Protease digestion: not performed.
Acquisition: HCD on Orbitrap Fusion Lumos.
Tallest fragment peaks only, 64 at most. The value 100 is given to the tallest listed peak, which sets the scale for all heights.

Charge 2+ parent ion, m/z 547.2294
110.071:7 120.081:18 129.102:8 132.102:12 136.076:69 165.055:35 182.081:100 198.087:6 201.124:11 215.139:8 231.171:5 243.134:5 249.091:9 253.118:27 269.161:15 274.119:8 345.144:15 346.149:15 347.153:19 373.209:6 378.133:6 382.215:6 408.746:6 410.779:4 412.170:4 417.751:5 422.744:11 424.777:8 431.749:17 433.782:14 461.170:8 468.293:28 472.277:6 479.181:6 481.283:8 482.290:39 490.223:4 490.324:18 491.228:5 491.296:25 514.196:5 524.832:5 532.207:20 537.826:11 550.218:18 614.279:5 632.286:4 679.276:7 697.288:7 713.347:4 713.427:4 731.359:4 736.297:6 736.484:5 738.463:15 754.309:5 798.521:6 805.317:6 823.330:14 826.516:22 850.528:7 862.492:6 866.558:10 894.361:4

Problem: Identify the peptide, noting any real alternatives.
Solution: M[Oxidation]TETAFGSAY, probability 99%

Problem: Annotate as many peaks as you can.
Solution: y1 182.081, y2 253.118, b2 249.091, b3 378.133, b4 479.181, b5 550.218, b6 697.288, b7 754.309, b4-H2O 461.170, b5-H2O 532.207, b6-H2O 679.276, b7-H2O 736.297, b8-H2O 823.330, b9-H2O 894.361, imm F 120.081, imm Y 136.076
Apparently also in the isolation window: DLKSRIIHL [z=2] - y1 132.102, y2 269.161, b6 713.427, y6 738.463, b7 826.516, y7 866.558